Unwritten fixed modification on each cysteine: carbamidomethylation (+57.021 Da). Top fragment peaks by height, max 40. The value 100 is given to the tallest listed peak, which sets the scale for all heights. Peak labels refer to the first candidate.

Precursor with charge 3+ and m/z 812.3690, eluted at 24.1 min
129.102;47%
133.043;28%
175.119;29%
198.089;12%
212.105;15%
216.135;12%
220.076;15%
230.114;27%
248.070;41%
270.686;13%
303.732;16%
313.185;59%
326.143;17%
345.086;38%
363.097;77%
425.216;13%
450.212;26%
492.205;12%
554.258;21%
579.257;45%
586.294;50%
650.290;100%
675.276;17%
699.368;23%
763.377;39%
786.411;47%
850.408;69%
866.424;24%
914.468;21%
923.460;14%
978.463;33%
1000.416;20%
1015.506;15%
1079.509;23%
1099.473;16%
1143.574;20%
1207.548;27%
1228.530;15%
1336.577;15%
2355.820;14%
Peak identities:
175.119,y1 +R
450.212,y3 +QM(+15.99)
579.257,y4 +E
650.290,y5 +A
763.377,y6 +L
850.408,y7 +S
978.463,y8 +Q
1079.509,y9 +T
248.070,b2 +CS
363.097,b3 +D
675.276,b6 +PSK
1000.416,b10
1099.473,b11 +V
1228.530,b12 +E
586.294,y5-CH4SO
786.411,y7-CH4SO
914.468,y8-CH4SO
1143.574,y11-CH4SO
345.086,b3-H2O
133.043,a1
220.076,a2
212.105,internal-PGG
216.135,internal-SK
230.114,internal-TQ
313.185,internal-PSK
326.143,internal-PGGN
425.216,internal-PGGNV
554.258,internal-PGGNVE
Top candidate: CSDPSKPGGNVEGATQSLAEQM(+15.99)R
How sure: 0.99
PTMs: oxidation on M22
Mass error: -0.0 ppm
Explained intensity: 80%
Backbone bonds with an ion: 14 of 22
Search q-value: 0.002
Protein: Sequestosome-1 (SQSTM1, Q13501)
Position in protein: 290-312
Precursor neutral mass: 2434.085 Da
Specificity: one end was not made by the enzyme

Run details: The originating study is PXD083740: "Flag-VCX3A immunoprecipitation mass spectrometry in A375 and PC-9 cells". Biological source: Homo sapiens. Sample details: material: nuclear extract; genotype: doxycycline-inducible 3xFlag-VCX3A; extract: anti-Flag immunoprecipitate. Protease: trypsin. Instrument used: Q Exactive HF. Fragmentation used: HCD.